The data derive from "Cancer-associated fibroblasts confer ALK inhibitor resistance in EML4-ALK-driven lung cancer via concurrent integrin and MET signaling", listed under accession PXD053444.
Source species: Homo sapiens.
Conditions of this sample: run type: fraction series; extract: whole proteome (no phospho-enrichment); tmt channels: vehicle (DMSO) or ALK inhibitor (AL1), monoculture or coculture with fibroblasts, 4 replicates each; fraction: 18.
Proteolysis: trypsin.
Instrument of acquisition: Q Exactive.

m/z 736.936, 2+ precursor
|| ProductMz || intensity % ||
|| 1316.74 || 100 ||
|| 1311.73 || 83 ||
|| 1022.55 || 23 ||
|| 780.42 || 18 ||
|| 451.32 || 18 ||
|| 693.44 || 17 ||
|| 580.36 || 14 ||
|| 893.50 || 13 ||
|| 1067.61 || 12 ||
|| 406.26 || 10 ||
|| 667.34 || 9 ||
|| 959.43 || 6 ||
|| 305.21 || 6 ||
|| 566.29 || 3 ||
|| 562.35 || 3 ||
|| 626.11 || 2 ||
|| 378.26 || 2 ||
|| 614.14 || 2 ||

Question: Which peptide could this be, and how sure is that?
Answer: [+304.2071]-TC[+57.0215]TLLEK[+304.2071]
Posterior probability: 0.99

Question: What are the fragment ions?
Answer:
- 305.21: tag ion
- 378.26: a1
- 406.26: b1
- 451.32: y1
- 562.35: y2-H2O
- 566.29: b2
- 580.36: y2
- 667.34: b3
- 693.44: y3
- 780.42: b4
- 893.50: b5
- 1022.55: b6
- 1067.61: y6

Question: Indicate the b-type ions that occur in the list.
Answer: b1, b2, b3, b4, b5 and b6.

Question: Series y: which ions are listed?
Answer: y1, y2, y3 and y6.

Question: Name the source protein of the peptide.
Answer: Aspartyl/asparaginyl beta-hydroxylase (ASPH, Q12797), residues 647 to 653.